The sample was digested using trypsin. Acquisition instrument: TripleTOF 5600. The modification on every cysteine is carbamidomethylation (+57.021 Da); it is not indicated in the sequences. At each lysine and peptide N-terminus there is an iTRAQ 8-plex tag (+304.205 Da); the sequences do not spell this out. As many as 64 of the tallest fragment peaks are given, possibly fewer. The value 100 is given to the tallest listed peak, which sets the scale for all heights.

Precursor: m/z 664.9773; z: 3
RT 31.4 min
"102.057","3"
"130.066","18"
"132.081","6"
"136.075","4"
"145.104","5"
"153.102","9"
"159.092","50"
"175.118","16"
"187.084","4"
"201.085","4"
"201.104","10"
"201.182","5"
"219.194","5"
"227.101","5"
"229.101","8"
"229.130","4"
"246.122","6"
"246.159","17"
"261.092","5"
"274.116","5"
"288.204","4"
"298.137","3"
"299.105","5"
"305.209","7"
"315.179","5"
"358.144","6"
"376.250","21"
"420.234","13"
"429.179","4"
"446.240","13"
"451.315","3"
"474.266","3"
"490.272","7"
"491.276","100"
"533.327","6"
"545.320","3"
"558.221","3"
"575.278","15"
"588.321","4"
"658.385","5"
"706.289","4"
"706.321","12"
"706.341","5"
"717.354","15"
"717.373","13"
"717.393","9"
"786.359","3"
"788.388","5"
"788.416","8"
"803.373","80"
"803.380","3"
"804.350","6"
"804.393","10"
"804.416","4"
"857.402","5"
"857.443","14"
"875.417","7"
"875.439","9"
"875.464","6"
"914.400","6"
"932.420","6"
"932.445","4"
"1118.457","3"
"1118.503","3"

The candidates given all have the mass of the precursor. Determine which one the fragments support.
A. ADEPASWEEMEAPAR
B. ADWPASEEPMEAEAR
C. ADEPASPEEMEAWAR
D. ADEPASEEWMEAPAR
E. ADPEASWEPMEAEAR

E, namely ADPEASWEPMEAEAR.

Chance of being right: 0.99
Matched peaks:
102.057: imm. E
159.092: imm. W
175.118: y1
201.104: int. PM-CO
227.101: int. PE
229.101: int. PM
229.130: y2-NH3
246.122: int. SW-CO
246.159: y2
261.092: int. ME
274.116: int. SW
358.144: int. EPM
376.250: b1
429.179: int. PMEA
446.240: y4
491.276: b2
558.221: int. PMEAE
575.278: y5
588.321: b3
706.321: y6
717.373: b4
786.359: y7-NH3
788.416: b5
803.373: y7
857.443: b6-H2O
875.439: b6
914.400: y8-H2O
932.420: y8
1118.503: y9